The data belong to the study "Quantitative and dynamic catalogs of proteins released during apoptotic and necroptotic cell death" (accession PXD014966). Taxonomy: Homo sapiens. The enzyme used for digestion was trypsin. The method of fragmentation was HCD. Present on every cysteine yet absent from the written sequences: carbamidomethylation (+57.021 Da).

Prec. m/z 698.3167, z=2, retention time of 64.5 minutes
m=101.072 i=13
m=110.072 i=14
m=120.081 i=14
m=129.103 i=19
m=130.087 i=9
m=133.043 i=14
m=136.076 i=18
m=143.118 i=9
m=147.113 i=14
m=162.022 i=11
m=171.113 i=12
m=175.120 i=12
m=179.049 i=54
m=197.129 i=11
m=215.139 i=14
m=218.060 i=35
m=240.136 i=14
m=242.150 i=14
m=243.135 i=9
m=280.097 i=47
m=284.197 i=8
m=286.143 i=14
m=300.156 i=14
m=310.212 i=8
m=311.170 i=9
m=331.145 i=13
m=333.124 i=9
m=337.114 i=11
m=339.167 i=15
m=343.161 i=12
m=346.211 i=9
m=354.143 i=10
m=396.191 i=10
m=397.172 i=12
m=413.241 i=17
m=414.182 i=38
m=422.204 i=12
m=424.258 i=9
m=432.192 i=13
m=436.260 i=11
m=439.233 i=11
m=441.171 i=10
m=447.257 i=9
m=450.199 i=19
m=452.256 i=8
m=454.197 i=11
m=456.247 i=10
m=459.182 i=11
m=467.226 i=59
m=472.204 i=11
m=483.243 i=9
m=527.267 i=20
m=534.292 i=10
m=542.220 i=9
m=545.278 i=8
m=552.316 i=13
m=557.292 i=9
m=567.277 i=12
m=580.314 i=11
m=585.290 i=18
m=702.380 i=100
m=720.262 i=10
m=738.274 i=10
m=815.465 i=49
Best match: GCITIIGGGDTATC
Reliability: near certain, 99%
Calculated monoisotopic mass: 1394.6170 Da
Precursor mass error: +1.3 ppm
Protein match: Phosphoglycerate kinase 1 (PGK1, P00558)
Observed mass: 1394.619 Da
Termini: one end was not made by the enzyme
Order not shown by the fragments: G1-C2, G7-A12
Peaks accounted for: 179.049 y1, 280.097 y2, 738.274 y8, 218.060 b2, 331.145 b3, 432.192 b4, 545.278 b5, 333.124 y3-18, 720.262 y8-18, 414.182 b4-18, 527.267 b5-18, 284.197 IIG internal, 133.043 C(cam) immonium